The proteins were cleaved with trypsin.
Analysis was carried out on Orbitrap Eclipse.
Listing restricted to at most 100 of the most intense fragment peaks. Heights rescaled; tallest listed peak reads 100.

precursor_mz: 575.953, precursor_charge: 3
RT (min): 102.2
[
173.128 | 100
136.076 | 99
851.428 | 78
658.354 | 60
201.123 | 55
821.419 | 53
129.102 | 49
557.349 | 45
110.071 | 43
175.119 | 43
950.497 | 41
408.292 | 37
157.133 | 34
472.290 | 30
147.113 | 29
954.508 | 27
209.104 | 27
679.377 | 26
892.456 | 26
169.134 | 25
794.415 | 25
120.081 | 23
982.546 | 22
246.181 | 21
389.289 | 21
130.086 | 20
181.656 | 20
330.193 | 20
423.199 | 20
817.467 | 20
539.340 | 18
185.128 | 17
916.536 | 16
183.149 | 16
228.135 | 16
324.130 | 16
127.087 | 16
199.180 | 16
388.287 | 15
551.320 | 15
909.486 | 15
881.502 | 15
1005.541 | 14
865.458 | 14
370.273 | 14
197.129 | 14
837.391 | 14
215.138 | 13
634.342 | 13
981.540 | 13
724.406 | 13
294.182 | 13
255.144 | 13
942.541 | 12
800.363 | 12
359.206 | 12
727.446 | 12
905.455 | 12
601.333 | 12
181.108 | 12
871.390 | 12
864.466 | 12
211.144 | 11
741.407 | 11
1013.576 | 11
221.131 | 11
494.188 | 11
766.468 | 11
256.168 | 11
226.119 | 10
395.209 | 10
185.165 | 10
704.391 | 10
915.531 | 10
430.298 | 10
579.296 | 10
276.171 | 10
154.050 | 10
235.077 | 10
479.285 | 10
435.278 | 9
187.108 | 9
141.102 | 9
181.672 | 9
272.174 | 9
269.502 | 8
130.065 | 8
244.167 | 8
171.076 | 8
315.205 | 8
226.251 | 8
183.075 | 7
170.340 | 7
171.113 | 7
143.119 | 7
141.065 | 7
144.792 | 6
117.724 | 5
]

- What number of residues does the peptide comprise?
  A total of 16 residues.

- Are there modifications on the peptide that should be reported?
  No.

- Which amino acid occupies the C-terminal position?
  Arginine (R).

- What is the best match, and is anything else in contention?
  DGYSAVQLAYGEISPR
Conf.: firm, 99%

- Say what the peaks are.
  imm. Y = 136.08, y1 = 175.12, y4-NH3(2+) = 228.14, y2-NH3 = 255.14, y2 = 272.17, y3 = 359.21, y4 = 472.29, b5 = 494.19, y5 = 601.33, y6 = 658.35, y7 = 821.42, y8 = 892.46, y9 = 1005.54

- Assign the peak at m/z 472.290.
  Peak at m/z 472.290, assigned y4: the last 4 residues (ISPR), charge 1+.

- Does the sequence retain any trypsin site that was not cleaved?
  None.

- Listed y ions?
  y1, y2, y3, y4, y5, y6, y7, y8 and y9.